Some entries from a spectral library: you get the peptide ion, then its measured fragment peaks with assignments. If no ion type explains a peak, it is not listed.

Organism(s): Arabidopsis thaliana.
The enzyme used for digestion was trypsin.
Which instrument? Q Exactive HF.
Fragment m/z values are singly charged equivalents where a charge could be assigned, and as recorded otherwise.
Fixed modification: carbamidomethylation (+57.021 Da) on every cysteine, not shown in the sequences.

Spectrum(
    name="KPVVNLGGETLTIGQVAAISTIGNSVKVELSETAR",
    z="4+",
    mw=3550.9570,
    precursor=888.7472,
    peaks=[(299.17, 287, "int. IGQ"), (676.36, 314, "y6"), (805.41, 481, "y7"), (904.47, 349, "y8"), (977.55, 507, "b10-H2O"), (995.55, 814, "b10"), (1032.57, 520, "y9"), (1108.64, 1207, "b11"), (1172.16, 416, "y23(2+)"), (1191.67, 2549, "b12-H2O"), (1209.68, 2314, "b12"), (1304.76, 977, "b13-H2O"), (1322.77, 833, "b13"), (1379.79, 986, "b14"), (1389.73, 1718, "y13"), (1502.81, 492, "y14"), (1507.85, 1083, "b15"), (1589.88, 322, "b16-NH3"), (1603.86, 1406, "y15"), (1606.92, 952, "b16"), (1677.96, 299, "b17"), (1690.90, 4307, "y16"), (1803.98, 2905, "y17"), (1857.01, 283, "y18-H2O"), (1875.01, 4407, "y18"), (1929.04, 395, "y19-NH3"), (1946.05, 10000, "y19"), (2045.12, 3042, "y20"), (2155.18, 302, "y21-H2O"), (2173.18, 1530, "y21"), (2212.18, 1000, "y22-H2O"), (2230.20, 7090, "y22")]
)
Assignment confidence: confident

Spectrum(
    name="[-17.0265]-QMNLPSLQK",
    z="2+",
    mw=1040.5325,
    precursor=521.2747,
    peaks=[(84.05, 662, "a1"), (84.08, 567, "imm(K-NH3)"), (86.10, 7568, "imm(L/I)"), (87.06, 1170, "imm(N)"), (101.07, 512, "imm(Q)"), (129.10, 831, "y1-H2O"), (130.09, 428, "y1-NH3"), (147.11, 1247, "y1"), (167.08, 1567, "int. PS-H2O"), (173.13, 2261, "int. SL-CO"), (185.09, 574, "int. PS"), (200.14, 931, "int. NL-CO"), (201.12, 928, "int. SL"), (215.09, 687, "a2"), (228.13, 292, "int. NL"), (243.08, 1608, "b2"), (257.16, 450, "y2-H2O"), (275.17, 742, "y2"), (280.17, 412, "int. LPS-H2O"), (298.18, 559, "int. LPS"), (329.13, 578, "a3"), (357.12, 9526, "b3"), (388.26, 549, "y3"), (426.23, 931, "int. PSLQ"), (442.21, 621, "a4"), (470.21, 557, "b4"), (475.29, 720, "y4"), (554.33, 388, "y5-H2O"), (555.31, 326, "y5-NH3"), (572.34, 10000, "y5")]
)
Assignment confidence: confident

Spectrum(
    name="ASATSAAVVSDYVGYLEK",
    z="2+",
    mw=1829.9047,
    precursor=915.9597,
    peaks=[(147.11, 459, "y1"), (159.08, 675, "b2"), (173.09, 449, "int. AT"), (212.10, 1725, "b3-H2O"), (230.11, 958, "b3"), (242.11, 1234, "int. SAT-H2O"), (258.14, 566, "y2-H2O"), (260.12, 724, "int. SAT"), (276.15, 805, "y2"), (303.17, 390, "a4"), (313.15, 1301, "b4-H2O"), (329.18, 540, "int. SAAV"), (331.16, 1849, "b4"), (389.24, 1772, "y3"), (400.18, 2175, "b5-H2O"), (418.20, 587, "b5"), (471.22, 3579, "b6-H2O"), (489.23, 1537, "b6"), (542.26, 2529, "b7-H2O"), (552.30, 1281, "y4"), (560.27, 1996, "b7"), (609.32, 3887, "y5"), (641.33, 1658, "b8-H2O"), (659.34, 1339, "b8"), (708.39, 1272, "y6"), (740.39, 423, "b9-H2O"), (871.45, 1852, "y7"), (986.48, 1942, "y8"), (1073.51, 7651, "y9"), (1172.58, 10000, "y10"), (1271.65, 6304, "y11"), (1342.69, 6104, "y12"), (1413.72, 2788, "y13"), (1500.75, 2617, "y14"), (1601.81, 395, "y15")]
)
Assignment confidence: confident

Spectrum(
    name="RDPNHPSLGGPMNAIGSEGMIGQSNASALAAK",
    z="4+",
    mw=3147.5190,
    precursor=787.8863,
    peaks=[(218.15, 335, "y2"), (272.14, 775, "b2"), (274.10, 215, "int. GSE"), (289.19, 624, "y3"), (331.12, 225, "int. GSEG"), (402.27, 263, "y4"), (473.31, 252, "y5"), (483.23, 216, "b4"), (519.92, 245, "b15(3+)"), (560.34, 484, "y6"), (620.29, 1302, "b5"), (745.42, 695, "y8"), (832.45, 1880, "y9"), (863.74, 225, "b26(3+)"), (917.46, 312, "b8"), (935.44, 238, "b19-H2O(2+)"), (942.50, 199, "y10-H2O"), (960.52, 757, "y10"), (974.47, 191, "b9"), (1000.51, 543, "y11-NH3"), (1000.95, 321, "b20-H2O(2+)"), (1001.49, 312, "b31(3+)"), (1017.53, 5005, "y11"), (1031.50, 771, "b10"), (1130.62, 1664, "y12"), (1318.68, 576, "y14"), (1373.64, 2866, "b13"), (1416.68, 443, "a14"), (1444.68, 7290, "b14"), (1539.75, 434, "b15-H2O"), (1557.76, 3970, "b15"), (1574.75, 10000, "y17-NH3"), (1614.78, 1855, "b16"), (1683.81, 716, "b17-H2O"), (1701.81, 837, "b17"), (1830.86, 833, "b18"), (1869.87, 831, "b19-H2O"), (1887.88, 7461, "b19"), (1990.93, 939, "a20"), (2018.92, 4509, "b20"), (2132.00, 897, "b21"), (2317.09, 257, "b23")]
)
Assignment confidence: confident